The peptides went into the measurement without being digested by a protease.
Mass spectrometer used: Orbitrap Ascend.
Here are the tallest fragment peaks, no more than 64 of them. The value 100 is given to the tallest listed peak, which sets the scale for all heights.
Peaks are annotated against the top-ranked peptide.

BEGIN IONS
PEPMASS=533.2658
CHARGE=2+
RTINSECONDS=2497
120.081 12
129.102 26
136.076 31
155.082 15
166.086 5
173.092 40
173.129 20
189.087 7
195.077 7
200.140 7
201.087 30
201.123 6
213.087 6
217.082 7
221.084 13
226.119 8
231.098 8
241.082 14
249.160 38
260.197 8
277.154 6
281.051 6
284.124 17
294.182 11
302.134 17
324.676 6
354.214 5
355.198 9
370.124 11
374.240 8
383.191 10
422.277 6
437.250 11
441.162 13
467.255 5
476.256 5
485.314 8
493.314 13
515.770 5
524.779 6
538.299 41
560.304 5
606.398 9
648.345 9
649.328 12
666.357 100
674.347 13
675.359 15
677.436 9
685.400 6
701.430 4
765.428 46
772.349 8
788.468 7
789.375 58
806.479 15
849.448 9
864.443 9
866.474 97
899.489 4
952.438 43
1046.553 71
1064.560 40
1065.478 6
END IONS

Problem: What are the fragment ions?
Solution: 789.375 -> y7, 952.438 -> y8, 249.160 -> a2, 136.076 -> immonium Y, 674.347 -> y6, 772.349 -> y7-NH3, 260.197 -> y2, 374.240 -> y3, 277.154 -> b2, 560.304 -> y5

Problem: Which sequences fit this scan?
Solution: IYDNADNKL
Conf.: 99%
Apparently also in the isolation window: AETVQTVRY [z=2] - 201.087 -> b2, 302.134 -> b3, 437.250 -> y3, 538.299 -> y4, 666.357 -> y5, 765.428 -> y6, 866.474 -> y7